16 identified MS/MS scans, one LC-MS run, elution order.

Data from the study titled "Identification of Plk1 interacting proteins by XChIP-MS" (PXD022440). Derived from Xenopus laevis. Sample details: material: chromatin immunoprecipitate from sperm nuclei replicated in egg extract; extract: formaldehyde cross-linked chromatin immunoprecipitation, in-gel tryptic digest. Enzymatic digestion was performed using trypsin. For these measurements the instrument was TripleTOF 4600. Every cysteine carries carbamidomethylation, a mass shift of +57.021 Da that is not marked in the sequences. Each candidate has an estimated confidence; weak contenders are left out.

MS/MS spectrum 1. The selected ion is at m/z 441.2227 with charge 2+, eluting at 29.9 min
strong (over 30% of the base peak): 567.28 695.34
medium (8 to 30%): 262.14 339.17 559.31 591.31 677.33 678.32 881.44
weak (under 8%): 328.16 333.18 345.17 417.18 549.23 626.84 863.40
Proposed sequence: SVQSFADK
Match probability: 0.99
Other contenders: n/a
Peak annotations: {"y2": 262.14, "y3": 333.18, "y6-H2O(2+)": 339.17, "y5": 567.28, "y6-H2O": 677.33, "y6-NH3": 678.32, "y6": 695.34}

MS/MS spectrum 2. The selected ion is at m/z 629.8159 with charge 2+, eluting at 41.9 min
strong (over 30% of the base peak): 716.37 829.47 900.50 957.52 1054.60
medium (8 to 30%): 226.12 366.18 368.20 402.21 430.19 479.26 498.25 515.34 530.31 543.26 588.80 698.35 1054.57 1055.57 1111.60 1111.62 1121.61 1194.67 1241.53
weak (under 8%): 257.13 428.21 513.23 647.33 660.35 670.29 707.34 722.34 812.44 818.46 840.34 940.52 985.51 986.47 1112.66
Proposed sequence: M[Oxidation]GPGALGEQQVR
Match probability: 0.99
Other contenders: n/a
Peak annotations: {"int. PGA": 226.12, "b5-CH4SO": 366.18, "y9(2+)": 479.26, "y4": 530.31, "b6": 543.26, "y6": 716.37, "y7-NH3": 812.44, "y7": 829.47, "y8": 900.50, "y9": 957.52, "y10": 1054.57, "y11": 1111.60}

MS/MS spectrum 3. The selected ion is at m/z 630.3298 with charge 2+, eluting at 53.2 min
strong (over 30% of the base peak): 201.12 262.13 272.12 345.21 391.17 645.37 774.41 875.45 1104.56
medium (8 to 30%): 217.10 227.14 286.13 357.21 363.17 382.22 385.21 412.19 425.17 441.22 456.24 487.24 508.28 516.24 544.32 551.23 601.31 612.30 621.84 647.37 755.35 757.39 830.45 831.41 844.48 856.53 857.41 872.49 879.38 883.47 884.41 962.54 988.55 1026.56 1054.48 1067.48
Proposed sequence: GVDLTETAQPTK
Match probability: 0.90
Other contenders: n/a
Peak annotations: {"b3": 272.12, "y3": 345.21, "b4": 385.21, "y4-NH3": 456.24, "y5": 544.32, "y7": 774.41, "y8": 875.45, "y9": 988.55}

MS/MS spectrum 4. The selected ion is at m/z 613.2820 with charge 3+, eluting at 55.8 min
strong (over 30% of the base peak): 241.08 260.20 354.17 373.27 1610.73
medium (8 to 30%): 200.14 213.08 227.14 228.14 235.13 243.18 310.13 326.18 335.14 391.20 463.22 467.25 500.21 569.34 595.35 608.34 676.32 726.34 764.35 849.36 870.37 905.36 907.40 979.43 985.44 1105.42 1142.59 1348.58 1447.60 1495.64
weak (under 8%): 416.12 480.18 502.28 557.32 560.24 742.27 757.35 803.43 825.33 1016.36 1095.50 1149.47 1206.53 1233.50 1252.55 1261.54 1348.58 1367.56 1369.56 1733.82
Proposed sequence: NLYVAEYHSESGEDKP
Match probability: 0.90
Other contenders: n/a
Peak annotations: {"a2": 200.14, "y2-NH3": 227.14, "b3": 391.20, "y9": 985.44, "b10": 1206.53, "y12": 1348.58}

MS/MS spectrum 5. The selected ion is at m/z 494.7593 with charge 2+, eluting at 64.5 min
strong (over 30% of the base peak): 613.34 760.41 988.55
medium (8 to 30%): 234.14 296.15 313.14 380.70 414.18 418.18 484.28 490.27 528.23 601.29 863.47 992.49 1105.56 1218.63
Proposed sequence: DIFEHLSK
Match probability: 0.90
Other contenders: n/a
Peak annotations: {"y4-NH3(2+)": 234.14, "y6(2+)": 380.70, "y4": 484.28, "y5": 613.34, "y6": 760.41}

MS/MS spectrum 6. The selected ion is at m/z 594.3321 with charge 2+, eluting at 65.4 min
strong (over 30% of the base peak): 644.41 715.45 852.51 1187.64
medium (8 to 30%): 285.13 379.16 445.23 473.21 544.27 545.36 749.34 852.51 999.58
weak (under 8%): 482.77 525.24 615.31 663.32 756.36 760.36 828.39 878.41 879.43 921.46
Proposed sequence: TSFHAVGSILR
Match probability: 0.90
Other contenders: n/a
Peak annotations: {"b4": 473.21, "y6": 644.41, "y7": 715.45, "y8": 852.51, "y9": 999.58}

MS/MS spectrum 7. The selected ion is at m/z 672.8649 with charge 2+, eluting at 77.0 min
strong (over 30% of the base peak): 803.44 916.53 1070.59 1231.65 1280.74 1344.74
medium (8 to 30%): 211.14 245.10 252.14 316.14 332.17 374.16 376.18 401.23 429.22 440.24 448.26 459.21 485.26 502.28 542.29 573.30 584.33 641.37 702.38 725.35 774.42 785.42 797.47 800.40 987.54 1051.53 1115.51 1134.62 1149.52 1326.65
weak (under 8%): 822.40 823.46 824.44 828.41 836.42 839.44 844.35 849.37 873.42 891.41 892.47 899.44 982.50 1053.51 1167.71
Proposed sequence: IPM[Oxidation]AITAENLGAK
Match probability: 0.99
Other contenders: n/a
Peak annotations: {"b2": 211.14, "b4": 429.22, "b5": 542.29, "y7": 702.38, "y8-H2O": 785.42, "y8": 803.44, "y10": 987.54, "b10-NH3": 1053.51, "y11-CH4SO": 1070.59, "y12": 1231.65}

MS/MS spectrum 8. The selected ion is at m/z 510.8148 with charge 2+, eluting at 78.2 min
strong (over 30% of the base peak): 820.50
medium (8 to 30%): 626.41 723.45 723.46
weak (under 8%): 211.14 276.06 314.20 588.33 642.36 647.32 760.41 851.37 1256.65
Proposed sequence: SLPPPQLIR
Match probability: 0.90
Other contenders: n/a
Peak annotations: {"int. LP": 211.14, "y5": 626.41, "y6": 723.45, "y7": 820.50}

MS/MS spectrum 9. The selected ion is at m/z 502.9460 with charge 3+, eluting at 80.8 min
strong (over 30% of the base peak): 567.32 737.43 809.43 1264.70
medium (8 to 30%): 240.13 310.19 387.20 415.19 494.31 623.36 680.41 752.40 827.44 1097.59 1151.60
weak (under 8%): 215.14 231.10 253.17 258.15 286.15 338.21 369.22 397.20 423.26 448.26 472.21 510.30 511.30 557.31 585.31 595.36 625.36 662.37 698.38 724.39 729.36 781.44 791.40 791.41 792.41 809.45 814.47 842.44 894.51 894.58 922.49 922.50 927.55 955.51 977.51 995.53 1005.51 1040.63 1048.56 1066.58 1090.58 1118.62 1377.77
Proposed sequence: ELIREEGIGSLYK
Match probability: 0.99
Other contenders: n/a
Peak annotations: {"a2": 215.14, "int. IGS": 258.15, "int. RE": 286.15, "b3-H2O": 338.21, "y7(2+)": 369.22, "int. REE": 415.19, "y3": 423.26, "int. REEG": 472.21, "b4-H2O": 494.31, "y4": 510.30, "y5": 567.32, "b5-H2O": 623.36, "y6": 680.41, "y7": 737.43, "b6-H2O": 752.40, "b7-H2O": 809.43, "b7": 827.44, "b8-H2O": 922.50, "y9-H2O": 977.51, "y10": 1151.60, "y11": 1264.70, "y12": 1377.77}

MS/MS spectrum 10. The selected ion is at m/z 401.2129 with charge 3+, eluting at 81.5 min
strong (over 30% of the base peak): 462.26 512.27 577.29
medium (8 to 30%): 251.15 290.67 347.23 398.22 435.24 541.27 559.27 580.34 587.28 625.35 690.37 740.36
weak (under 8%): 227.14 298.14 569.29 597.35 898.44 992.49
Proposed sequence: LHFNLDDSLK
Match probability: 0.99
Other contenders: n/a
Peak annotations: {"b2": 251.15, "y3": 347.23, "b3": 398.22, "y4": 462.26, "b4": 512.27, "y5-H2O": 559.27, "y5": 577.29, "a5": 597.35, "b5": 625.35, "y6": 690.37, "b6": 740.36}

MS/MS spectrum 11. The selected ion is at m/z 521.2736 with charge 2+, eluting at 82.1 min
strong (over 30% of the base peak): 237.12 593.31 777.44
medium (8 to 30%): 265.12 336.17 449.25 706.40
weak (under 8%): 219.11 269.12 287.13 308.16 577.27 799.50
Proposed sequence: TYALAFAER
Match probability: 0.90
Other contenders: n/a
Peak annotations: {"int. AF": 219.11, "a2": 237.12, "b2": 265.12, "y2-NH3": 287.13, "a3": 308.16, "b3": 336.17, "b4": 449.25, "y5": 593.31, "y6": 706.40, "y7": 777.44}

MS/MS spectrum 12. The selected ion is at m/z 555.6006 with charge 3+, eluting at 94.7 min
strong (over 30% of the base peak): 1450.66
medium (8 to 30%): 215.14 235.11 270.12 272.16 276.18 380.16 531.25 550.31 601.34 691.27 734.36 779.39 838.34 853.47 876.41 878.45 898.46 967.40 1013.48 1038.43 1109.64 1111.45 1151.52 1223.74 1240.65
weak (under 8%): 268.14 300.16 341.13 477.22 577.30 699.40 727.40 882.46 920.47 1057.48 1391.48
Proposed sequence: TIGLELAEFCHSCK
Match probability: 0.90
Other contenders: n/a
Peak annotations: {"b2": 215.14, "b3": 272.16, "int. GLE": 300.16, "y5": 691.27, "y6": 838.34, "y8": 1038.43, "y12": 1450.66}

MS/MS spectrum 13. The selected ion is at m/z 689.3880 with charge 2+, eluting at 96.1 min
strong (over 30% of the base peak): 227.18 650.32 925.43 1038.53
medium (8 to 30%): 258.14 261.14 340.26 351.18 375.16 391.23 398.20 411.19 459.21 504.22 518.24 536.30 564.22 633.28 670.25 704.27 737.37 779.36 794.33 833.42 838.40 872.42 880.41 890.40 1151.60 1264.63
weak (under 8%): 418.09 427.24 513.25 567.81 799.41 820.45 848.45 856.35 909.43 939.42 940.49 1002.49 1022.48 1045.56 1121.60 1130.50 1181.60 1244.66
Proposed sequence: LLIISTSPYNEK
Match probability: 0.90
Other contenders: n/a
Peak annotations: {"b2": 227.18, "y2-H2O": 258.14, "b3": 340.26, "y7-NH3(2+)": 411.19, "y5": 650.32, "y7": 838.40, "y8": 925.43, "y9": 1038.53, "y10": 1151.60}

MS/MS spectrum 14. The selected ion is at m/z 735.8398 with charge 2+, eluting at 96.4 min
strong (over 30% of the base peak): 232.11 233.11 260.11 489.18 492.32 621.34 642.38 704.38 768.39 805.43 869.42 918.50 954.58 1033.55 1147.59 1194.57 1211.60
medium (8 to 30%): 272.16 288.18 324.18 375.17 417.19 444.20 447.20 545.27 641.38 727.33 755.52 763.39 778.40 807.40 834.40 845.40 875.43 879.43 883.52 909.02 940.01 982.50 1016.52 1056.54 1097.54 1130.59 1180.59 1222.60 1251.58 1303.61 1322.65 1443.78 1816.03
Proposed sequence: CVNDLTM[Oxidation]EGFLR
Match probability: 0.90
Other contenders: n/a
Peak annotations: {"a2": 232.11, "b2": 260.11, "b4": 489.18, "y5": 621.34, "y6-CH4SO": 704.38, "precursor-NH3(2+)": 727.33, "y6": 768.39, "y7-CH4SO": 805.43, "y7": 869.42, "y8": 982.50, "y9-CH4SO": 1033.55, "y9": 1097.54, "y10-CH4SO": 1147.59, "y10-NH3": 1194.57, "y10": 1211.60}

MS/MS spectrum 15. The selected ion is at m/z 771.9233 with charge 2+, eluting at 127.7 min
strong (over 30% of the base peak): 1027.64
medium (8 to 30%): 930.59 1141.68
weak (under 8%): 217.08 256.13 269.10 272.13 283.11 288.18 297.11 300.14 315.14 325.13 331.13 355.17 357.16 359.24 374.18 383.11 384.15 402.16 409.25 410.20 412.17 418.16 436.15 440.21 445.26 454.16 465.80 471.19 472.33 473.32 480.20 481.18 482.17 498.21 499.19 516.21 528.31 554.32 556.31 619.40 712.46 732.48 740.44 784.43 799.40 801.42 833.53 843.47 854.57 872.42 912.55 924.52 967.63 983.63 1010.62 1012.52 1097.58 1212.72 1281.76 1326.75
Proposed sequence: SENANPPTLFLALR
Match probability: 0.99
Other contenders: n/a
Peak annotations: {"b2": 217.08, "b3": 331.13, "y3": 359.24, "b4-H2O": 384.15, "b4": 402.16, "int. PPTL": 409.25, "y8(2+)": 465.80, "y4": 472.33, "b5-NH3": 499.19, "b5": 516.21, "y5": 619.40, "y6": 732.48, "y7": 833.53, "y8-H2O": 912.55, "y8": 930.59, "y9-NH3": 1010.62, "y9": 1027.64, "y10": 1141.68, "y11": 1212.72, "y12": 1326.75}

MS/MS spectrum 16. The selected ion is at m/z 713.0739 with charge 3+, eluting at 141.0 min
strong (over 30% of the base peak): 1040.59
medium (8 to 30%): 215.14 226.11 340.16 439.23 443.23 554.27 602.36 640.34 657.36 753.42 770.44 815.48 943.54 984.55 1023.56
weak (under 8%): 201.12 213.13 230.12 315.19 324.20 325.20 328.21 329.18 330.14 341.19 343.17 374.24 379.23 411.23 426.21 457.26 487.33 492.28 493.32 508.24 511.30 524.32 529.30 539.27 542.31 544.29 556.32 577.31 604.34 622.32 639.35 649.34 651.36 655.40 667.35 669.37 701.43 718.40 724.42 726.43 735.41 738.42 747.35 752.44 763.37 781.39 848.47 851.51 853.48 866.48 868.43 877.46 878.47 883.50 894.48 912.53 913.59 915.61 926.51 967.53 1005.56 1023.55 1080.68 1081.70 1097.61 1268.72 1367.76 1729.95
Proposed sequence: TILSNQIVDIPQNVDINLK
Match probability: 0.99
Other contenders: n/a
Peak annotations: {"b2": 215.14, "int. SNQ": 330.14, "int. PQN": 340.16, "y3": 374.24, "int. PQNV": 439.23, "int. LSNQ": 443.23, "y4": 487.33, "b5-H2O": 511.30, "b5": 529.30, "y5": 602.36, "b6-H2O": 639.35, "b6-NH3": 640.34, "b6": 657.36, "y6": 701.43, "b7-H2O": 752.44, "b7-NH3": 753.42, "b7": 770.44, "y7": 815.48, "b8-H2O": 851.51, "y8-NH3": 926.51, "y8": 943.54, "b9-NH3": 967.53, "b9": 984.55, "y9-NH3": 1023.55, "y9": 1040.59, "b10": 1097.61, "y12": 1367.76}